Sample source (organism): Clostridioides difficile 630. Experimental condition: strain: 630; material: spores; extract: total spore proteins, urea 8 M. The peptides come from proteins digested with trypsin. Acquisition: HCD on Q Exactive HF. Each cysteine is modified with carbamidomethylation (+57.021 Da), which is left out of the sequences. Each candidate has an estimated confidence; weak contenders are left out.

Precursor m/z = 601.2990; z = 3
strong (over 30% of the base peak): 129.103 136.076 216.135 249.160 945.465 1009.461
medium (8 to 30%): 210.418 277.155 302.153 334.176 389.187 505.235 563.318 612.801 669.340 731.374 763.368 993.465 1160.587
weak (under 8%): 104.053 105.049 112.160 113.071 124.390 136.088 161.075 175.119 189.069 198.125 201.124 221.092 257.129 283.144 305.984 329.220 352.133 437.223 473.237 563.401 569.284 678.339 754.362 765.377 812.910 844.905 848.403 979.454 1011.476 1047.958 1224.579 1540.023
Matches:
1. LYGMISKPM[Oxidation]SDTSTVR, 0.99
Mods: oxidation on M9 | Theoretical neutral mass: 1800.8750 Da | Precursor error: +0.1 ppm | Explained intensity: 85% | Cleavages seen: 11 of 15 | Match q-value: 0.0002 | Taxon: Clostridioides difficile | Residues the ladder does not order: P8-M9, T12-V15
Ions assigned:
ion	m/z
y1	175.119
y5	563.318
y6	678.339
y7	765.377
y9	1009.461
y9^2+	505.235
y10^2+	569.284
y11	1224.579
y11^2+	612.801
y12^2+	669.340
y14^2+	763.368
y15^2+	844.905
b2	277.155
b3	334.176
y9-CH4SO	945.465
y9-CH4SO^2+	473.237
y11-CH4SO	1160.587
y14-CH4SO^2+	731.374
y14-H2O^2+	754.362
y15-CH4SO^2+	812.910
a2	249.160
internal GM-CO	161.075
internal GM	189.069
internal SK-H2O	198.125
internal IS	201.124
internal SK	216.135
internal YG	221.092
internal GMI	302.153
internal ISK	329.220
internal YGM	352.133
internal GMIS	389.187
M immonium	104.053
Y immonium	136.076